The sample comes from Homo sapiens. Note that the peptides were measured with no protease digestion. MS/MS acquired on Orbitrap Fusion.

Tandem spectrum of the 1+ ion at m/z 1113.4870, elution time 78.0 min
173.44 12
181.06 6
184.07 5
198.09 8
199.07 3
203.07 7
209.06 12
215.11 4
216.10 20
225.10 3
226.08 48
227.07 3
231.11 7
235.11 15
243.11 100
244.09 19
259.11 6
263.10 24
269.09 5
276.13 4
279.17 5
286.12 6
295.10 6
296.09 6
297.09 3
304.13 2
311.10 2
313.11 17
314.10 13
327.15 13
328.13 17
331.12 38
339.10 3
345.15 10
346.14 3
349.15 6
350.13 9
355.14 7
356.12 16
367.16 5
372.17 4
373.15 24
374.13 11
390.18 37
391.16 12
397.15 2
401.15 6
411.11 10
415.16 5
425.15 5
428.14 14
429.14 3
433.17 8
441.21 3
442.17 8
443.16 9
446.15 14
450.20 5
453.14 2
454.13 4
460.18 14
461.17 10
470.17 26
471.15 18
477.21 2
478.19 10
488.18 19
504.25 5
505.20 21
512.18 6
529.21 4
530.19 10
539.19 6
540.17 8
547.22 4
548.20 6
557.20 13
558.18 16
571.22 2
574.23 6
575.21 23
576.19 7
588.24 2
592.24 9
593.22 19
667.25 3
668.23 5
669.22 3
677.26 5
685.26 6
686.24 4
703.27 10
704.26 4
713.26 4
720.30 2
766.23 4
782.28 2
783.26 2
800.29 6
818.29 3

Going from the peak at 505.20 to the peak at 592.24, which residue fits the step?
That is a gap of 87.04, so it matches serine (S) (residue mass 87.03).

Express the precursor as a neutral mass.
(m/z − 1.00728) × 1 = 1112.480 Da.

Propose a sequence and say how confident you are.
NQFDSQDFL (confident, 99%)

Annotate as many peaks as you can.
243.11 b2+, 331.12 internal DSQ, 390.18 b3+, 575.21 b5-NH3+, 505.20 b4+, 488.18 b4-NH3+, 313.11 internal DSQ-H2O, 446.15 internal DSQD, 391.16 internal QFD, 478.19 internal QFDS, 703.27 b6-NH3+, 592.24 b5+, 350.13 internal FDS, 574.23 b5-H2O+, 504.25 y4-H2O+, 279.17 y2+, 215.11 a2+, 818.29 b7-NH3+, 720.30 b6+, 477.21 a4+

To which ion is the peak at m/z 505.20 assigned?
The ion at m/z 505.20 is b4+, corresponding to the first 4 residues (NQFD), charge 1+.

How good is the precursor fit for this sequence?
The expected m/z is 1113.4847, making the error +2.0 ppm.

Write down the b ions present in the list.
b2, b3, b4, b5 and b6.